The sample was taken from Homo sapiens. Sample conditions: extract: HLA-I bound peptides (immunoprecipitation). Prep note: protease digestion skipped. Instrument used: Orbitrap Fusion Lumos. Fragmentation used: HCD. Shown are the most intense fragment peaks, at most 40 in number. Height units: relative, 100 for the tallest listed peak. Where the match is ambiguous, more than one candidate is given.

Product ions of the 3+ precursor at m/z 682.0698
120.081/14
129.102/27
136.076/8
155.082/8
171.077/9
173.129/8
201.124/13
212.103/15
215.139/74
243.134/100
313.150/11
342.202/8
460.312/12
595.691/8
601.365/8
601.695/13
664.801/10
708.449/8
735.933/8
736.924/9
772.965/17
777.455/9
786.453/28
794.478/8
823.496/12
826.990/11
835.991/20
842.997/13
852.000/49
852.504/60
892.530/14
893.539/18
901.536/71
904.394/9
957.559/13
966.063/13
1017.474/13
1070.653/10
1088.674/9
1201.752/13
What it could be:
  LEVGTETIIDKSKAVKTVL 99%
Mods: none | Molecular formula: C91H162N22O30 | Precursor error: +2.4 ppm | Share of listed intensity explained: 65% | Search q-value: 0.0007 | Protein's organism: Homo sapiens | Order not fixed by the main ion series: T7-I8, D10-V15, K16-L19
Interpreted peaks: 243.13 = b_2; 215.14 = a_2; 901.54 = y_17^2; 852.50 = y_16^2 isotope; 852.00 = y_16^2; 772.97 = y_14^2; 892.53 = y_17-18^2; 1201.75 = y_11; 966.06 = y_18^2; 843.00 = y_16-18^2; 201.12 = internal TV; 823.50 = y_15^2; 460.31 = y_4; 1070.65 = y_10-18; 1088.67 = y_10; 173.13 = internal TV-28; 342.20 = b_3; 708.45 = y_13^2